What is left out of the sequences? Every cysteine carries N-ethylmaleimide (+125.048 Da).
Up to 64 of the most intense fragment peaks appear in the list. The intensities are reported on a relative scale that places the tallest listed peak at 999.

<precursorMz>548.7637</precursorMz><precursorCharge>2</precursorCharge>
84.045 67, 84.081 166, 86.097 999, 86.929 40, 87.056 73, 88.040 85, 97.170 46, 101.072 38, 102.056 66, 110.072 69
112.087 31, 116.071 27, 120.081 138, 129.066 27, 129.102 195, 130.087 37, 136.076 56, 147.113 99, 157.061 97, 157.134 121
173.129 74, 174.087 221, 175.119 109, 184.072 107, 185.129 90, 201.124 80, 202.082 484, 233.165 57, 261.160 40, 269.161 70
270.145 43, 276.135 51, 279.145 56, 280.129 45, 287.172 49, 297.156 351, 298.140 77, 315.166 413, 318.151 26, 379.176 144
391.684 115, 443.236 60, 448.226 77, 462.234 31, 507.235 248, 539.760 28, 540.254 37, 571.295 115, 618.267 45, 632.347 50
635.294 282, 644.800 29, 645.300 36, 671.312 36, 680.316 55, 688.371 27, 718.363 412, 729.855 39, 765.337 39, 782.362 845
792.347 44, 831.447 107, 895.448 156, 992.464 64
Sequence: NSIFQQGM(ox)R (confidence 99%)
PTMs: oxidation on M8; Cleavages seen: 6 of 8; Order not shown by the fragments: N1-S2, G7-M8
Peak annotations: 84.045 -> imm(Q-NH3), 86.097 -> imm(L/I), 87.056 -> a1+, 101.072 -> imm(Q), 112.087 -> imm(R-NH3), 120.081 -> imm(F), 173.129 -> SI-CO internal, 174.087 -> a2+, 175.119 -> y1+, 184.072 -> b2-H2O+, 201.124 -> SI internal, 202.082 -> b2+, 233.165 -> IF-CO internal, 261.160 -> IF internal, 276.135 -> FQ internal, 287.172 -> a3+, 297.156 -> b3-H2O+, 298.140 -> b3-NH3+, 315.166 -> b3+, 318.151 -> y5++, 379.176 -> y3+, 391.684 -> y6++, 443.236 -> y4-CH4SO+, 448.226 -> y7++, 462.234 -> b4+, 507.235 -> y4+, 539.760 -> precursor-H2O++, 540.254 -> precursor-NH3++, 571.295 -> y5-CH4SO+, 618.267 -> y5-NH3+, 635.294 -> y5+, 718.363 -> y6-CH4SO+, 765.337 -> y6-NH3+, 782.362 -> y6+, 831.447 -> y7-CH4SO+, 895.448 -> y7+

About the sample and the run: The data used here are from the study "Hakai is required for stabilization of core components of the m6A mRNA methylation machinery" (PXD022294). Sample from Drosophila melanogaster. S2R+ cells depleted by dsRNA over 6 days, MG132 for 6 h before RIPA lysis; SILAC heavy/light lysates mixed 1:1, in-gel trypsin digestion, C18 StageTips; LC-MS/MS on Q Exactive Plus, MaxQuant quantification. Sample details: strain: S2R+; material: cells; genotype: control knockdown (lacZ dsRNA). The enzyme used for digestion was trypsin. Spectra were recorded on Q Exactive Plus using HCD fragmentation.